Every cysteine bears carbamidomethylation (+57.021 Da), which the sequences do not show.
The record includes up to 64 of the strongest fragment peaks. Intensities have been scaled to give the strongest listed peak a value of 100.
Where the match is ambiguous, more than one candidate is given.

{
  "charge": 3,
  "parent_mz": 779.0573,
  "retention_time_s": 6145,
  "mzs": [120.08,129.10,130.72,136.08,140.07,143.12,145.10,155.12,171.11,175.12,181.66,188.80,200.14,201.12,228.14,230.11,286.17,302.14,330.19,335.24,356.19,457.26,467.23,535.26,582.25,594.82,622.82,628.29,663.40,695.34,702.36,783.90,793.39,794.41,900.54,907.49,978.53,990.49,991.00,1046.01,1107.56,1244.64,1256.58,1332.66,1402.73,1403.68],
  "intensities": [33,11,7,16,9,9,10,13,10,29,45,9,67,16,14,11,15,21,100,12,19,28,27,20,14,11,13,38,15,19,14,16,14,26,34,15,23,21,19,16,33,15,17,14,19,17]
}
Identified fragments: 136.08 [imm(Y)], 175.12 [y1], 200.14 [a2], 228.14 [b2], 302.14 [internal TAE], 356.19 [b3], 467.23 [y3], 582.25 [y4], 622.82 [y10(2+)], 695.34 [y5], 794.41 [y6], 907.49 [y7], 978.53 [y8], 990.49 [y17(2+)], 1046.01 [y18-NH3(2+)], 1107.56 [y9], 1244.64 [y10]
What it could be: {"NLQTAEIYASHEALVLDYER": 0.99}
Explained intensity: 40%
Bond coverage: 11 of 19
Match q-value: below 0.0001
Precursor neutral mass: 2334.150 Da
Residues the ladder does not order: N1-L2, T4-S10, Y18-E19

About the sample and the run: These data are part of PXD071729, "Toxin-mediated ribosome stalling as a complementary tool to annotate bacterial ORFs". Sample species: Mycobacterium tuberculosis H37Rv. Protein digestion was performed with trypsin. The peptides were measured on Orbitrap Eclipse.